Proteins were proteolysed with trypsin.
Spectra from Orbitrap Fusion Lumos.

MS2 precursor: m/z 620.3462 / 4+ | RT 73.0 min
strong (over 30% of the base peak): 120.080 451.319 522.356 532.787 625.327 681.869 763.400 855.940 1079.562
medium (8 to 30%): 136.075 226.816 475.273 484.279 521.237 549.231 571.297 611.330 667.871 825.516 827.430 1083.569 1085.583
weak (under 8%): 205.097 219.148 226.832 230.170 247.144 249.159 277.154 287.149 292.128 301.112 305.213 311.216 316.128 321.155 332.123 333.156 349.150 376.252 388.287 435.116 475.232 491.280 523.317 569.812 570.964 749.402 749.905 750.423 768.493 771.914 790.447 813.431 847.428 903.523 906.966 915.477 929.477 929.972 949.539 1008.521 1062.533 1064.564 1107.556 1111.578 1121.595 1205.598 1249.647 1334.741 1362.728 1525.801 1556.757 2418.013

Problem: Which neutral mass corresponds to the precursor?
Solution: That works out to 2477.356 Da: (m/z − 1.00728) × 4.

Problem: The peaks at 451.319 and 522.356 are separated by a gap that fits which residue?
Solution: With a residue mass of 71.037, alanine (A) matches the gap of 71.037.

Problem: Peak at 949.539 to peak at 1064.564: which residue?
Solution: Delta = 115.025; match: asparagine (N) with deamidation (residue mass 115.027).

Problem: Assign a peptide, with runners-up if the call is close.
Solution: {"[TMTpro]-RYPLDN[Deamidated]GQLYQGFVAK[TMTpro]": 0.99}

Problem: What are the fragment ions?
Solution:
451.319 y1
522.356 y2
311.216 y3(2+)
768.493 y4
825.516 y5
949.539 b5
475.273 b5(2+)
1064.564 b6
532.787 b6(2+)
1121.595 b7
1249.647 b8
625.327 b8(2+)
1362.728 b9
681.869 b9(2+)
1525.801 b10
763.400 b10(2+)
827.430 b11(2+)
855.940 b12(2+)
929.477 b13(2+)
847.428 b12-17(2+)
1334.741 a9
205.097 int. GF
219.148 int. FV-28
247.144 int. FV
249.159 int. LY-28
277.154 int. LY
292.128 int. YQ
301.112 int. N[Deamidated]GQ
333.156 int. QGF
349.150 int. YQG
120.080 immonium F
136.075 immonium Y
305.213 cleaved tag
929.972 b13(2+) iso1